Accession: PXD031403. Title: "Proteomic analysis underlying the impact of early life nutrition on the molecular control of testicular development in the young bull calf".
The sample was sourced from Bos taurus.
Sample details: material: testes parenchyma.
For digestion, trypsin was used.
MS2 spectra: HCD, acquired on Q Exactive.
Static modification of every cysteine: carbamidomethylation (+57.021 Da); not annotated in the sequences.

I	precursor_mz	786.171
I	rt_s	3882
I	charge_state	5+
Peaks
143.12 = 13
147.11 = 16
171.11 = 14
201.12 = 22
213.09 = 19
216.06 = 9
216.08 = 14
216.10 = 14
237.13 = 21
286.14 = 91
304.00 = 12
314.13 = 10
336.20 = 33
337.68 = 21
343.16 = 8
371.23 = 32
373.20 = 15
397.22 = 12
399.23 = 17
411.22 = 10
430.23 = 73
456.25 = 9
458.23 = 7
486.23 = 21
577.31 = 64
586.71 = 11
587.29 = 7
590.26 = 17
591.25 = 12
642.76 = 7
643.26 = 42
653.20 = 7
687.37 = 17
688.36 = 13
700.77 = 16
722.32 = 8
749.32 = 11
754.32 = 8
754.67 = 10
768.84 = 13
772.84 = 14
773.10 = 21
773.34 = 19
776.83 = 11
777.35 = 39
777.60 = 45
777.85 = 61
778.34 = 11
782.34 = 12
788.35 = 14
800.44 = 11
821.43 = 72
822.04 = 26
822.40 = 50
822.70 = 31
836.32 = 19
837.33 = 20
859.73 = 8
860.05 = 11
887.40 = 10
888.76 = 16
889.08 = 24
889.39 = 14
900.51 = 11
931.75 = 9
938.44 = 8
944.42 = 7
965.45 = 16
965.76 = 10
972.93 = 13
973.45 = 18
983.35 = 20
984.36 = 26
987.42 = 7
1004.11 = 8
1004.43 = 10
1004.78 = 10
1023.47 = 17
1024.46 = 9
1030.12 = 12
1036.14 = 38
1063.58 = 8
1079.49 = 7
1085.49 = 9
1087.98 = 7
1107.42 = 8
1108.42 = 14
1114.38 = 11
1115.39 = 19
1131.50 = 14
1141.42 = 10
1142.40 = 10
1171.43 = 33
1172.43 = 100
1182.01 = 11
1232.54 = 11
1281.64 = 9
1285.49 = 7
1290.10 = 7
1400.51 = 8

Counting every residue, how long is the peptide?
A total of 37 residues.

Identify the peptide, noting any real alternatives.
VHVPSGPFPDTESLTTSETGNSDISRHESLGSPM[+15.9949]GER, confident

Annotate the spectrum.
b8 821.43
b6 577.31
y29^3 1036.14
b3 336.20
y23^3 822.04
b7^2 337.68
int. PSGPF 486.23
b2 237.13
y19^2 1023.47
y25^3 888.76
y27^3 965.45
y22^3 788.35
y21^2 1131.50
y18^2 972.93
y23^2 1232.54
y22^2 1182.01
y7 749.32
int. PDT 314.13
y16^2 887.40
y21^3 754.67
b8^2 411.22
y26^3 931.75
y24^3 859.73
y20-17^2 1079.49
y17^2 944.42
y20^2 1087.98
Probable second peptide in the scan: GLDIGMM[+15.9949]DMCPGEK, charge 2, m/z 785.32; its peaks: y1 147.11, b2 171.11, b3 286.14, y4 430.23, b5 456.25, y5 590.26, y7 836.32, y8 983.35, y10 1171.43